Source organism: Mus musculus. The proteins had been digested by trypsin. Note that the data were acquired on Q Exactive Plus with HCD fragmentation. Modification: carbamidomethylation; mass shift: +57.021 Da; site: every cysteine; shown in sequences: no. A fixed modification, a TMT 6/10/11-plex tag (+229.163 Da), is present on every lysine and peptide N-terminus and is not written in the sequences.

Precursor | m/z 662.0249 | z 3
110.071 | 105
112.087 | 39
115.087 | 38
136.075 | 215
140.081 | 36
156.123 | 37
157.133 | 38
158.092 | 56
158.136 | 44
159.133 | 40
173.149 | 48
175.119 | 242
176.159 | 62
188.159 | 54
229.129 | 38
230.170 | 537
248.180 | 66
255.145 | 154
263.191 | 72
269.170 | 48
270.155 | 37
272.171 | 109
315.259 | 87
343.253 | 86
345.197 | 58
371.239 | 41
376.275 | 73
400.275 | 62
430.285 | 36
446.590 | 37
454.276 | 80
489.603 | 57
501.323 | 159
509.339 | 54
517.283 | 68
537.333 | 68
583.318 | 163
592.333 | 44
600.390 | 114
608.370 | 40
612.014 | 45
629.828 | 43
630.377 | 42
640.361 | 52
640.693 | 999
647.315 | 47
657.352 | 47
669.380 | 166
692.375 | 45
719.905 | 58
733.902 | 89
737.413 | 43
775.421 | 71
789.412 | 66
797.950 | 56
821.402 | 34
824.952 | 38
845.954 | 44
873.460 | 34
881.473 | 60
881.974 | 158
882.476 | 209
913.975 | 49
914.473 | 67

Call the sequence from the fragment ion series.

Precursor m/z 662.0249, charge 3+, neutral mass 1983.053 Da.

Reading the y ions from the C-terminus, with water plus a proton (19.018) as the start:
y1 175.119: +156.101 = R
y2 272.171: +97.052 = P
y3 371.239: +99.068 = V
y5 647.315: +276.076 = a gap that fits E + M(+15.99) (order open)
Whole peptide (MH+) minus the last y ion: 1336.75 = a stretch that the mass alone does not identify

b series (read from the N-terminus; start 1.007, a proton):
b1 343.253: +342.246 = L/I with the terminal +229.16
b2 400.275: +57.022 = G
b3 537.333: +137.058 = H
b4 608.370: +71.037 = A
b5 737.413: +129.043 = E

b 737.413 plus y 647.315 differs from the neutral mass plus two protons by 600.34 = a stretch that the mass alone does not identify

Putting the steps together: LGHAE{600.34}{276.076}VPR. This is not a full sequence. Leu and Ile weigh the same, so both are written L.

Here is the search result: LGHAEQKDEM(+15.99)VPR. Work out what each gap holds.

- QK(+229.16)D: calculated 600.343, observed 600.34
- EM(+15.99): calculated 276.078, observed 276.076
The whole peptide comes to 1983.061 Da, against 1983.053 measured.

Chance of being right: 99%
Identified fragments:
640.693: precursor-CH4SO^3
230.170: tag ion
175.119: y(1)
669.380: b(8)^2
583.318: y(5)-CH4SO
255.145: y(2)-NH3
272.171: y(2)
110.071: immonium H
733.902: b(9)^2
315.259: a(1)
343.253: b(1)
454.276: y(4)-CH4SO
537.333: b(3)
400.275: b(2)
158.092: y(1)-NH3
509.339: a(3)
269.170: b(3)^2
647.315: y(5)
737.413: b(5)
371.239: y(3)
608.370: b(4)
112.087: immonium R-NH3